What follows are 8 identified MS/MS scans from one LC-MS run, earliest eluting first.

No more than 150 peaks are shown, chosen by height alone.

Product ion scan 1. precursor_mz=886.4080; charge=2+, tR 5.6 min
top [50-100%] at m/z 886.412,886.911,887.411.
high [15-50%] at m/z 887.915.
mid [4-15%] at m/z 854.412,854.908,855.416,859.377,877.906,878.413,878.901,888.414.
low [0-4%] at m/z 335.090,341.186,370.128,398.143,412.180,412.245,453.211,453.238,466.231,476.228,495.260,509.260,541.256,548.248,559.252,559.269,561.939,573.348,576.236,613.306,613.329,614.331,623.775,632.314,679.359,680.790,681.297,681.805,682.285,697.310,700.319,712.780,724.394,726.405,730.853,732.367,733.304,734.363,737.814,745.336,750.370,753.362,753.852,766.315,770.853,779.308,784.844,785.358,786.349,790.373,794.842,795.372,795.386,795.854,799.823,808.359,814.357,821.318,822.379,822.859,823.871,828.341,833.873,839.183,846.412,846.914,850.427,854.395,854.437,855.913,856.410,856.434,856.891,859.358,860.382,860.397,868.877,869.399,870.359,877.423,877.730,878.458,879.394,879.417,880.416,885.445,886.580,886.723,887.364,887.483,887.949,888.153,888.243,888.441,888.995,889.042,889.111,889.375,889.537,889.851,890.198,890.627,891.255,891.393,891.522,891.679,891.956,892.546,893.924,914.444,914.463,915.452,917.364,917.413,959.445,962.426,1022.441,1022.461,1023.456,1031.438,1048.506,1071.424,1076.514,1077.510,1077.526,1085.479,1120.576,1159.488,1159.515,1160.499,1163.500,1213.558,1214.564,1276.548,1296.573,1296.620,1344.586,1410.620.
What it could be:
1. ALLNNSHYYHM(+15.99)AHGK: confident
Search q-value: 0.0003
Matched peaks: 341.186 y3; 412.245 b4; 509.260 b5-NH3; 559.269 y5; 613.329 b6; 623.775 y10++; 680.790 y11++; 681.297 y11++ 13C; 732.367 b7-H2O; 737.814 y12++; 750.370 b7; 784.844 b13++; 785.358 y13-H2O++; 795.386 y7-CH4SO; 854.412 precursor-CH4SO++; 854.908 precursor-CH4SO++ 13C; 855.416 precursor-CH4SO++ 13C2; 855.913 precursor-CH4SO++ 13C3; 859.377 y7; 860.382 y7 13C; 877.423 precursor-H2O++; 877.906 precursor-NH3++; 878.413 precursor-NH3++ 13C; 886.412 precursor++; 886.911 precursor++ 13C; 887.411 precursor++ 13C2; 887.915 precursor++ 13C3; 1022.461 y8; 1023.456 y8 13C; 1076.514 b9; 1077.510 b9 13C; 1077.526 b9 13C; 1159.488 y9; 1160.499 y9 13C; 1213.558 b10; 1214.564 b10 13C; 1296.573 y11-CH4SO; 1410.620 y12-CH4SO

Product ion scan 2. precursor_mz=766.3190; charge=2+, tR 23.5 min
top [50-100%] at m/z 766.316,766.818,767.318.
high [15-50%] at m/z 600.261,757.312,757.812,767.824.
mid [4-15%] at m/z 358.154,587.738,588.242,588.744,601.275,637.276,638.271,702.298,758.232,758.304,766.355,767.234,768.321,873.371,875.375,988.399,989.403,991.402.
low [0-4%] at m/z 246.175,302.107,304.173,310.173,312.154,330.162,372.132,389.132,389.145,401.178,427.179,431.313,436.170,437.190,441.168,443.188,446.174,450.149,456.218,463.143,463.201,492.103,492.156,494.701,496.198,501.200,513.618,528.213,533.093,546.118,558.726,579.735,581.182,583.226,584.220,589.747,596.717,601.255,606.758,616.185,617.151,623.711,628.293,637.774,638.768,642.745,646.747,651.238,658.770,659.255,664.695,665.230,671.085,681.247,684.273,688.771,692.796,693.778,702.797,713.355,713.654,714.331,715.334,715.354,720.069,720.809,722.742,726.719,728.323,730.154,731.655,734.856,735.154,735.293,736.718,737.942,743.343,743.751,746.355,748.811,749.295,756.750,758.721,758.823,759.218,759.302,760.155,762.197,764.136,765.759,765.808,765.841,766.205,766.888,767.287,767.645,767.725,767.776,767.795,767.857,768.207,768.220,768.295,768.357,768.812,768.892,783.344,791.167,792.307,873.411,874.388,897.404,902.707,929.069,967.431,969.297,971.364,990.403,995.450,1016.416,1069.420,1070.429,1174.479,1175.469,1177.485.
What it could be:
1. EEVWDC(+57.02)LHC(+57.02)QR: confident
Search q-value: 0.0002
Matched peaks: 330.162 a3; 358.154 b3; 389.145 internal-DC(+57.02)L; 401.178 internal-VWD; 437.190 y6++; 446.174 y3-NH3; 463.201 y3; 494.701 y7++; 583.226 y4-NH3; 587.738 y8++; 600.261 y4; 637.276 y9++; 637.774 y9++ 13C; 638.271 y9++ 13C2; 638.768 y9++ 13C3; 659.255 b5; 692.796 y10-H2O++; 713.355 y5; 757.312 precursor-H2O++; 757.812 precursor-NH3++; 766.316 precursor++; 766.818 precursor++ 13C; 873.371 y6; 971.364 y7-NH3; 988.399 y7; 989.403 y7 13C; 990.403 y7 13C2; 991.402 y7 13C3; 1069.420 b8; 1070.429 b8 13C; 1174.479 y8

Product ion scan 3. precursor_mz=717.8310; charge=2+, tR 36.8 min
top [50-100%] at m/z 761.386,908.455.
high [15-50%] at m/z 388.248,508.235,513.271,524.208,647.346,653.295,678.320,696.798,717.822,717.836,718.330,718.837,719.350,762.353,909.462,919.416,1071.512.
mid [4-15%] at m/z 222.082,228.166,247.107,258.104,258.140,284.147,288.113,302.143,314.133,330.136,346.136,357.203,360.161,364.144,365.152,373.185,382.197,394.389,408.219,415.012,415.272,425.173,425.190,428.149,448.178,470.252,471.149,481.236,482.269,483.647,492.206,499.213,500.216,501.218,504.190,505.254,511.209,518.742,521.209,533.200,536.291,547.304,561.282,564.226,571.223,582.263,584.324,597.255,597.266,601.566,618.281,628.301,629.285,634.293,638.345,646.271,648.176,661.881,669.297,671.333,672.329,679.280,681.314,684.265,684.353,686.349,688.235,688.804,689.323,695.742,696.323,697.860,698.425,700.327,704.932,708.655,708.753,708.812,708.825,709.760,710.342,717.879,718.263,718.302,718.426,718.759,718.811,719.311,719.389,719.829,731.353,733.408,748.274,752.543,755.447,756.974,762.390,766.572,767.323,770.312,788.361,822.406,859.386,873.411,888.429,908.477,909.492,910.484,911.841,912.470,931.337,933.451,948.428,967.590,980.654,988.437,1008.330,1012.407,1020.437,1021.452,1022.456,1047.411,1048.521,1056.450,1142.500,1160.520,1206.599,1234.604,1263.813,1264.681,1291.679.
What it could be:
1. AEYYFNC(+57.02)VIQK: confident
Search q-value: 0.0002
Matched peaks: 258.140 y2-NH3; 346.136 b3-H2O; 364.144 b3; 373.185 internal-C(+57.02)VI; 388.248 y3; 425.173 internal-YFN; 521.209 internal-FNC(+57.02)V; 647.346 y5; 708.825 precursor-H2O++; 761.386 y6; 762.390 y6 13C; 770.312 b6-H2O; 908.455 y7; 909.462 y7 13C; 1047.411 b8; 1071.512 y8

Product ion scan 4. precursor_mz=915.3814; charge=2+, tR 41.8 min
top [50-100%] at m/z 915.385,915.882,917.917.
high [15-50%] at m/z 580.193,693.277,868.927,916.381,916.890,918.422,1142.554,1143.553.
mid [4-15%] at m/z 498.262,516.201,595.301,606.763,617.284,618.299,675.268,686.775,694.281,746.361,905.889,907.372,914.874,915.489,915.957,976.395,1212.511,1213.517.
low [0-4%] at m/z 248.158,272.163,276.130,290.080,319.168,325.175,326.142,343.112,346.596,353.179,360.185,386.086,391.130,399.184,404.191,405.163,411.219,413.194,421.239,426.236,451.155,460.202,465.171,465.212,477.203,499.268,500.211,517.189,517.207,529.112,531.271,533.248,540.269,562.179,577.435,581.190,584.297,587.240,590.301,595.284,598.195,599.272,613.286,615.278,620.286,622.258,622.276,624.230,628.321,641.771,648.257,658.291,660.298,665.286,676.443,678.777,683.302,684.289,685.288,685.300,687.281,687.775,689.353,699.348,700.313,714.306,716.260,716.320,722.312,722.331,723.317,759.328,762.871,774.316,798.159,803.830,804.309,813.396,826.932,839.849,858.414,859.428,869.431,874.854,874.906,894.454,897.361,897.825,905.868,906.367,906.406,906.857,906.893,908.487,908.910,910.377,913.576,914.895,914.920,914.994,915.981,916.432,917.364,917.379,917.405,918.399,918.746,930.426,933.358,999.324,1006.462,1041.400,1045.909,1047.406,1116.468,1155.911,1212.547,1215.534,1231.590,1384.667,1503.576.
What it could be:
1. (-17.03)-QEFQAPVC(+57.02)GFPC(+57.02)NHR: fairly confident
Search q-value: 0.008
Matched peaks: 516.201 b4; 517.207 b4 13C; 587.240 b5; 622.276 y10++; 683.302 y5; 684.289 b6; 685.288 b6 13C; 906.406 precursor-H2O++; 906.857 precursor-NH3++; 915.385 precursor++; 915.882 precursor++ 13C; 916.381 precursor++ 13C2; 916.890 precursor++ 13C3; 1047.406 y8

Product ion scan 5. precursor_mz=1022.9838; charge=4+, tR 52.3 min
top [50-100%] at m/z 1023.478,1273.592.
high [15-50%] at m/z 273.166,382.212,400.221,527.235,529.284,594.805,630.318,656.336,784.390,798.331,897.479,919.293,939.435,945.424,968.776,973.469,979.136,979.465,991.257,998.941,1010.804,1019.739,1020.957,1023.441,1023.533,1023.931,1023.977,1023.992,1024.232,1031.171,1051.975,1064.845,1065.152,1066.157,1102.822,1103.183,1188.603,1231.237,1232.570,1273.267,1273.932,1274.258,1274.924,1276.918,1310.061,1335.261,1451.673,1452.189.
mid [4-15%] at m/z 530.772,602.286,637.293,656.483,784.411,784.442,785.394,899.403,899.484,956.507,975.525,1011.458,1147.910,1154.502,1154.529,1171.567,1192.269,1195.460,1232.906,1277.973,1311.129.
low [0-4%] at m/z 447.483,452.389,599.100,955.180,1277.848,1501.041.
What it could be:
1. AC(+57.02)HTSQLTPGTPPPSSLHAC(+57.02)TTGEEVLAQYLQQQQPR: fairly confident
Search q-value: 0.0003
Matched peaks: 400.221 y3; 527.235 b10++; 530.772 y8++; 594.805 y9++; 630.318 y10++; 656.336 y5; 784.411 y6; 897.479 y7; 899.403 b8; 979.136 y26+++; 979.465 y26+++ 13C; 1064.845 b30+++; 1154.529 b11; 1171.567 y9-NH3; 1188.603 y9; 1273.267 b35+++; 1273.592 b35+++ 13C; 1273.932 b35+++ 13C2; 1274.258 b35+++ 13C3

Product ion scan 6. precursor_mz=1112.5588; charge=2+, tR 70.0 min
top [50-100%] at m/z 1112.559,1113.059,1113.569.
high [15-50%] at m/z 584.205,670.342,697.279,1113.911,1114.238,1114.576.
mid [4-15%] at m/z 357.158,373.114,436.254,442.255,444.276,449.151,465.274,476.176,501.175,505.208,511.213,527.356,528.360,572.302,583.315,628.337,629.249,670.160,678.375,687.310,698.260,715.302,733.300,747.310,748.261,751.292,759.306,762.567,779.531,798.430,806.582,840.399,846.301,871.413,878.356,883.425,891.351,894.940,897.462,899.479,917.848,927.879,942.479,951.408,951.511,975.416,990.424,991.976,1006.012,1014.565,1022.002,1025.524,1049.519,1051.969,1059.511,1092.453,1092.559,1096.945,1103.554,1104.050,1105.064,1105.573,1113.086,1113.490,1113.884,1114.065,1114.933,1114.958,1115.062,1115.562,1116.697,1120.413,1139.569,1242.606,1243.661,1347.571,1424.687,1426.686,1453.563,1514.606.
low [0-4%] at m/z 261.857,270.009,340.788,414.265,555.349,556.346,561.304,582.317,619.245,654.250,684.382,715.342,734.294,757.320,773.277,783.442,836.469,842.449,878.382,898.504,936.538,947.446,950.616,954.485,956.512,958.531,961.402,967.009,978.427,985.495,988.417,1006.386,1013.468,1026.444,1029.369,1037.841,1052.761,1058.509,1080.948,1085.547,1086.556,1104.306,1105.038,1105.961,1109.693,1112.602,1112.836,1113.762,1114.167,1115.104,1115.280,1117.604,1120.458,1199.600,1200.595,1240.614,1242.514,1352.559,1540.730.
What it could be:
1. LTQVIENWTNQNLSFAAFK: fairly confident
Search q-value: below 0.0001
Matched peaks: 414.265 a4; 436.254 y4; 442.255 b4; 555.349 b5; 583.315 y5; 670.342 y6; 684.382 b6; 798.430 b7; 883.425 y15-NH3++; 897.462 y8; 1025.524 y9; 1085.547 b9; 1086.556 b9 13C; 1103.554 precursor-H2O++; 1104.050 precursor-NH3++; 1112.559 precursor++; 1113.059 precursor++ 13C; 1113.569 precursor++ 13C2; 1139.569 y10; 1199.600 b10; 1200.595 b10 13C; 1240.614 y11; 1426.686 y12; 1540.730 y13

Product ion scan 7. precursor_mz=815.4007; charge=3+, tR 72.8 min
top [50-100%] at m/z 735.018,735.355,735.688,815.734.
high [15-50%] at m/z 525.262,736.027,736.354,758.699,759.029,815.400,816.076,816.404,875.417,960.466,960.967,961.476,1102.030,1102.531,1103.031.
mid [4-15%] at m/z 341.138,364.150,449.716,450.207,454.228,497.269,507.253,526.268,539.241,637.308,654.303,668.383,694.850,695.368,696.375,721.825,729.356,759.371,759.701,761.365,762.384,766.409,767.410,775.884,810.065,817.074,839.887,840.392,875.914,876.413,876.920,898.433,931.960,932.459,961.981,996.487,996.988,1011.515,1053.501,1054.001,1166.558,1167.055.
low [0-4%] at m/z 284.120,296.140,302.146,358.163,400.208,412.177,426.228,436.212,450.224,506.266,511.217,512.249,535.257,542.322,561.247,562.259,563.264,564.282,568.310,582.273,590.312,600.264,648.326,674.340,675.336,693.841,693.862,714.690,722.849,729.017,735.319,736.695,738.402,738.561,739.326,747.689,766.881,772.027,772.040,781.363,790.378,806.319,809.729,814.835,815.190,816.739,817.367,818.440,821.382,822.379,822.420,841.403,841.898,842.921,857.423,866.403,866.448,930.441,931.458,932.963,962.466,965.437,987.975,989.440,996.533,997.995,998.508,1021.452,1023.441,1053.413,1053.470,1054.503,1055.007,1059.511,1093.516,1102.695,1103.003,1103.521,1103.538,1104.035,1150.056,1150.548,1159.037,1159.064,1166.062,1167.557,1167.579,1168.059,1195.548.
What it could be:
1. LGAPDAGLAEYLFDIHSLGNENK: confident
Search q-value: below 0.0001
Matched peaks: 284.120 internal-APD; 364.150 internal-AEY; 436.212 b5-H2O; 449.716 y8++; 454.228 b5; 497.269 a6; 506.266 y9++; 507.253 b6-H2O; 525.262 b6; 526.268 b6 13C; 564.282 b7-H2O; 637.308 y11++; 674.340 y6; 693.841 y12++; 695.368 b8; 696.375 b8 13C; 735.018 y20+++; 735.355 y20+++ 13C; 735.688 y20+++ 13C2; 736.027 y20+++ 13C3; 758.699 y21+++; 759.029 y21+++ 13C; 761.365 y7; 766.409 b9; 766.881 y13-NH3++; 809.729 precursor-NH3+++; 815.400 precursor+++; 815.734 precursor+++ 13C; 839.887 y14++; 840.392 y14++ 13C; 866.403 y15-H2O++; 875.417 y15++; 875.914 y15++ 13C; 876.413 y15++ 13C2; 876.920 y15++ 13C3; 898.433 y8; 931.960 y16++; 932.459 y16++ 13C; 932.963 y16++ 13C2; 960.466 y17++; 960.967 y17++ 13C; 961.476 y17++ 13C2; 961.981 y17++ 13C3; 1011.515 y9; 1053.501 y19++; 1054.001 y19++ 13C; 1054.503 y19++ 13C2; 1055.007 y19++ 13C3; 1093.516 y20-NH3++; 1102.030 y20++; 1102.531 y20++ 13C; 1103.031 y20++ 13C2; 1103.538 y20++ 13C3; 1166.062 y22++; 1166.558 y22++ 13C; 1167.055 y22++ 13C2; 1167.557 y22++ 13C3

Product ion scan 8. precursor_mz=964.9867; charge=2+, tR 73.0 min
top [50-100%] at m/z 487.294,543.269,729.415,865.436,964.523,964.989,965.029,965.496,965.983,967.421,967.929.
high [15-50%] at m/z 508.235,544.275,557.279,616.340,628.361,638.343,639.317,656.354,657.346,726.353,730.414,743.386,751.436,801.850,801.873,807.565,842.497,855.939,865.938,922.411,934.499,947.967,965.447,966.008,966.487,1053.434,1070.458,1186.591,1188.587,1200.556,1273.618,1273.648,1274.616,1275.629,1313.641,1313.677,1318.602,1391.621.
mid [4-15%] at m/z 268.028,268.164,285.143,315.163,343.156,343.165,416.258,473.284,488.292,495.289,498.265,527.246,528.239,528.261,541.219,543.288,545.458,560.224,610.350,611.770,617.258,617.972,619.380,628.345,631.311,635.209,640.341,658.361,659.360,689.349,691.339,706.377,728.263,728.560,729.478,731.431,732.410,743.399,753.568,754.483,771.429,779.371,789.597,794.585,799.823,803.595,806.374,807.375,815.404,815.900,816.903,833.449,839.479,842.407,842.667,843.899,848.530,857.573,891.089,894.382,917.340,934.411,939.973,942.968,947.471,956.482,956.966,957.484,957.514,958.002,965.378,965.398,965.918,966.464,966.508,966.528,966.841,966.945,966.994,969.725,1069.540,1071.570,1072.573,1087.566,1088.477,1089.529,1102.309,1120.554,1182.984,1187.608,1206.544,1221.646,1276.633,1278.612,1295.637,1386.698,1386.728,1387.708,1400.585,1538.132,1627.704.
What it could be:
1. SLVNEISDNDILEALQR: confident
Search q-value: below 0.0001
Matched peaks: 343.156 internal-VNE; 416.258 y3; 487.294 y4; 543.269 b5; 544.275 b5 13C; 616.340 y5; 628.361 a6; 638.343 b6-H2O; 639.317 b6-NH3; 656.354 b6; 726.353 b7-NH3; 729.415 y6; 730.414 y6 13C; 743.386 b7; 815.404 y14++; 815.900 y14++ 13C; 842.497 y7; 855.939 y15-H2O++; 956.482 precursor-NH3++; 957.514 y8; 964.989 precursor++; 1070.458 b10-NH3; 1071.570 y9; 1186.591 y10; 1200.556 b11; 1273.648 y11; 1295.637 b12-H2O; 1313.641 b12; 1386.728 y12

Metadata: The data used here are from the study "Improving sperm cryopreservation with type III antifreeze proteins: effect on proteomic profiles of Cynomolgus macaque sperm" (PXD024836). Recorded for this sample: organism: Macaca fascicularis; material: sperm. The protein sample was treated with trypsin for digestion. Instrument used: timsTOF Pro.